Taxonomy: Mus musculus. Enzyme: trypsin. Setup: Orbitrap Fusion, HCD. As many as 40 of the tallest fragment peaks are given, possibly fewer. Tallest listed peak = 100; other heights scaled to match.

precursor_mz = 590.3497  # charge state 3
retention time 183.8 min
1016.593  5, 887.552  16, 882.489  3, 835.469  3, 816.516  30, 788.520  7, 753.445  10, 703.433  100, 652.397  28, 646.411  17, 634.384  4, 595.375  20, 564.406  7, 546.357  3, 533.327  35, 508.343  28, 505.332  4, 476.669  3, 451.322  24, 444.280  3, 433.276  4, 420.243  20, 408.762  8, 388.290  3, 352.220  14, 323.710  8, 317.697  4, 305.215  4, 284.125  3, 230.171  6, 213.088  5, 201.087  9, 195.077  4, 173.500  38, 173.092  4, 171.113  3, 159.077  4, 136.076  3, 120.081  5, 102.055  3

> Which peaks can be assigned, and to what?
102.055 -> immonium E; 159.077 -> internal TG; 171.113 -> internal IG; 173.092 -> internal AE-CO; 201.087 -> internal AE; 305.215 -> cleaved tag; 317.697 -> y4-H2O++; 420.243 -> b1; 451.322 -> y1; 505.332 -> a2; 508.343 -> y2; 533.327 -> b2; 595.375 -> y3; 634.384 -> y4-H2O; 646.411 -> b3; 652.397 -> y4; 703.433 -> b4; 753.445 -> y5; 788.520 -> a5; 816.516 -> b5; 882.489 -> y6; 887.552 -> b6; 1016.593 -> b7

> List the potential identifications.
{"[+304.2071]-DIIGLAETGSGK[+304.2071]": "99%"}

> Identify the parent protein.
Probable ATP-dependent RNA helicase DDX47 (Ddx47, Q9CWX9), residues 63 to 74.

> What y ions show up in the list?
y1, y2, y3, y4, y5 and y6.